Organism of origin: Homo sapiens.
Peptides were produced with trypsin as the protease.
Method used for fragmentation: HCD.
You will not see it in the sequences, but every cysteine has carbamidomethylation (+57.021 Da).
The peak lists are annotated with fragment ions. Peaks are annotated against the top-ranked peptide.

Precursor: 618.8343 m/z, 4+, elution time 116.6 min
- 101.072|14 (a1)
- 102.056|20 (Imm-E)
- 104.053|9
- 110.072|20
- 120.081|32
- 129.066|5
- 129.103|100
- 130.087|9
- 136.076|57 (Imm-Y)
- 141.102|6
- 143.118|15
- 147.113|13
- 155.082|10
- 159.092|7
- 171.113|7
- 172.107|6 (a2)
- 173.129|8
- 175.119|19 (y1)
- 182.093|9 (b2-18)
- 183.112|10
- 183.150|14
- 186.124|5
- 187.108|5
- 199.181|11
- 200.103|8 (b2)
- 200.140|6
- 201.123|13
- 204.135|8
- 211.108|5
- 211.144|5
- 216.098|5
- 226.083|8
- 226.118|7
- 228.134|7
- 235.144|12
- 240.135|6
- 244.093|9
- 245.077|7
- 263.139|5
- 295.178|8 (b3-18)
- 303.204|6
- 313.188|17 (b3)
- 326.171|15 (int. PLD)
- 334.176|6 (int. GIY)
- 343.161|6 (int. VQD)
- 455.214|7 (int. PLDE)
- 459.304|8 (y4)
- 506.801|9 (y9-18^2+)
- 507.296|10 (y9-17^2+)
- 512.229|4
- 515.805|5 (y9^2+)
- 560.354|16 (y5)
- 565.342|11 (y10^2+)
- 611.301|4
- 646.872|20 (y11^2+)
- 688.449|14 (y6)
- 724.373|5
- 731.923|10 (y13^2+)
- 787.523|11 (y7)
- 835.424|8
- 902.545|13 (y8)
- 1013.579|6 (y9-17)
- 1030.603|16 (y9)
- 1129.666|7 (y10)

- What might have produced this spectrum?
  QAIPLDENEGIYVQDVKTGKVR
Certainty: 99%
Other candidates: none found

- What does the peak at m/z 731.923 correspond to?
  Peak m/z 731.923 -> y13^2+: the last 13 residues (GIYVQDVKTGKVR), charge 2+.

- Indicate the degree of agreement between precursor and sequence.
  Taking 618.8328 as the calculated m/z, the error equals +2.5 ppm.

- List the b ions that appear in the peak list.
  b2 and b3.